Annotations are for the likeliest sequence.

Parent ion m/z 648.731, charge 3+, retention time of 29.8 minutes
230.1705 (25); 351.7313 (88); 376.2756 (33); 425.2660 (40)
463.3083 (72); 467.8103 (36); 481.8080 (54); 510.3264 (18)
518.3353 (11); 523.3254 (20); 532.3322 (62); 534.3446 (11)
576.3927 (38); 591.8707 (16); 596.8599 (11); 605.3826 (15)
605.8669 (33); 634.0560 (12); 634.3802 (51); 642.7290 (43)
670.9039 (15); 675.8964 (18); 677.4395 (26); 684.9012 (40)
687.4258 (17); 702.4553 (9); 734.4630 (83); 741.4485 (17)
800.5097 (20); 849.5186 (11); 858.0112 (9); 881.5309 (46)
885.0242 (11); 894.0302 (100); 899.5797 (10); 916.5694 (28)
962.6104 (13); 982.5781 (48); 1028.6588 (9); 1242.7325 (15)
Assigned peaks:
376.2756: y1 +K[TMT6plex]
463.3083: y2 +S
576.3927: y3 +L
677.4395: y4 +T
734.4630: y5 +G
881.5309: y6 +F
982.5781: y7 +T
1242.7325: y9 +FI
702.4553: b2 +[TMT6plex]-K[TMT6plex]D
351.7313: b2++
849.5186: b3 +F
425.2660: b3++
962.6104: b4 +I
481.8080: b4++
532.3322: b5++ +T
605.8669: b6++ +F
634.3802: b7++ +G
684.9012: b8++ +T
741.4485: b9++ +L
523.3254: b5-H2O++
596.8599: b6-H2O++
675.8964: b8-H2O++
642.7290: parent-H2O+++
230.1705: whole tag
What it could be:
1) [TMT6plex]-K[TMT6plex]DFITFGTLSK[TMT6plex] 99%
Molecular formula: C83[13C]12H153N16[15N]3O23
Theoretical neutral mass: 1943.1700 Da
Backbone bonds with an ion: 9 of 10
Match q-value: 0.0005
Protein: Small ribosomal subunit protein uS3c (rps3, Q08365)
Position in protein: 381-391
Neutral mass: 1943.171 Da

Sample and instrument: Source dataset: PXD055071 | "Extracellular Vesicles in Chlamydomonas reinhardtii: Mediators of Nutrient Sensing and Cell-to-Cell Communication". Sample species: Chlamydomonas reinhardtii. Sample details: material: extracellular vesicles from culture medium. The digest was prepared with trypsin. Spectra were acquired by HCD fragmentation; the instrument was Orbitrap Fusion.